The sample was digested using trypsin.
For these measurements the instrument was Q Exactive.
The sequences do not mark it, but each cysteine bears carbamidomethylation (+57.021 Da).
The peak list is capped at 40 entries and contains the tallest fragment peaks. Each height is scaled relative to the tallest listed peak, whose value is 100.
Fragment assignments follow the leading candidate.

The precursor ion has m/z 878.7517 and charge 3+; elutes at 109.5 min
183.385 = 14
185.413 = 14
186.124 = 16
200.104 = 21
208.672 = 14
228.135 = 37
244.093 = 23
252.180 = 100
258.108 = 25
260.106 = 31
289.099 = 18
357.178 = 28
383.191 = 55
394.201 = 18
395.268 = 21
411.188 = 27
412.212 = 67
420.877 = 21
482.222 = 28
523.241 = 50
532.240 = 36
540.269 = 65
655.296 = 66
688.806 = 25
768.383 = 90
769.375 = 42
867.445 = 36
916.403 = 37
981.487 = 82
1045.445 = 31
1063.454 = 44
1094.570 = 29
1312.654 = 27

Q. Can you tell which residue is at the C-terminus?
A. K, that is, lysine.

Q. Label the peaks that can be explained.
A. {"y2 +PK(+8.01)": 252.180, "y3 +C": 412.212, "y4 +Q": 540.269, "y5 +D": 655.296, "y6 +L": 768.383, "y7 +V": 867.445, "y8 +N": 981.487, "y9 +L": 1094.570, "b2 +QE": 258.108, "b9": 916.403, "b10 +F": 1063.454, "y3-H2O": 394.201, "y4-NH3": 523.241, "b4-NH3": 411.188, "b5-NH3": 482.222, "b10-H2O": 1045.445, "internal-QA": 200.104, "internal-LN": 228.135, "internal-DQ": 244.093, "internal-MQ": 260.106, "internal-QC": 289.099, "internal-LDQ": 357.178}

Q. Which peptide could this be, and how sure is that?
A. {"QEGIATSDNFMQAFLNVLDQCPK(+8.01)": 0.99}

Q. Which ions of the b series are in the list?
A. b2, b9 and b10.

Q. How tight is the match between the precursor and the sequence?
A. We calculate m/z 878.7521, so the error is -0.5 ppm.